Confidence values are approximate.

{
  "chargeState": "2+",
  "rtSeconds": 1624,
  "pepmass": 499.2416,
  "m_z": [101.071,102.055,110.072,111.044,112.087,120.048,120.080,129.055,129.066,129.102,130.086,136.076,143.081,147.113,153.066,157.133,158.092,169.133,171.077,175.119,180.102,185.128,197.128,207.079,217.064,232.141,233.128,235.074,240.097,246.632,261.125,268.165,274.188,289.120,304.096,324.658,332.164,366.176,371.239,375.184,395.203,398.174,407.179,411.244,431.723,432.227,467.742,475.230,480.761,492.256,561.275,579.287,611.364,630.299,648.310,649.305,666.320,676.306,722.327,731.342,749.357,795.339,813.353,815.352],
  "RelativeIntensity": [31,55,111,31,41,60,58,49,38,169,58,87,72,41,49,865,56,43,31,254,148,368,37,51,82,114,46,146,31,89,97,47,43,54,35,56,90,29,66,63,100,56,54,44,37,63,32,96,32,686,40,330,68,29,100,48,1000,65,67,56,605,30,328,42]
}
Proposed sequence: ALM(ox)SSPYGR
ID confidence: 99%
Other contenders: none
Mods: oxidation on M3
Chemical formula: C42H68N12O14S
Calculated monoisotopic mass: 996.4699 Da
Precursor mass error: -1.2 ppm
Intensity explained: 75%
Backbone bonds with an ion: 7 of 8
Neutral mass: 996.469 Da
Order taken from the database: A1-L2
Fragment matches: 666.320 (y6); 157.133 (a2); 492.256 (y4); 749.357 (y7-CH4SO); 185.128 (b2); 579.287 (y5); 813.353 (y7); 175.119 (y1); 235.074 (int(M(ox)S)); 232.141 (y2); 395.203 (y3); 648.310 (y6-H2O); 261.125 (int(LM(ox))); 475.230 (y4-NH3); 332.164 (b3); 246.632 (y4++); 136.076 (imm. Y); 217.064 (int(M(ox)S-H2O)); 375.184 (y7-CH4SO++); 324.658 (y6-H2O++); 158.092 (y1-NH3); 398.174 (y7-H2O++); 407.179 (y7++); 207.079 (int(M(ox)S-CO)); 268.165 (b3-CH4SO); 112.087 (imm. R-NH3); 561.275 (y5-H2O); 795.339 (y7-H2O)

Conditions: This one is from Drosophila melanogaster. Enzymatic digestion was performed using trypsin. Tandem mass spectra were obtained on Q Exactive by means of HCD fragmentation.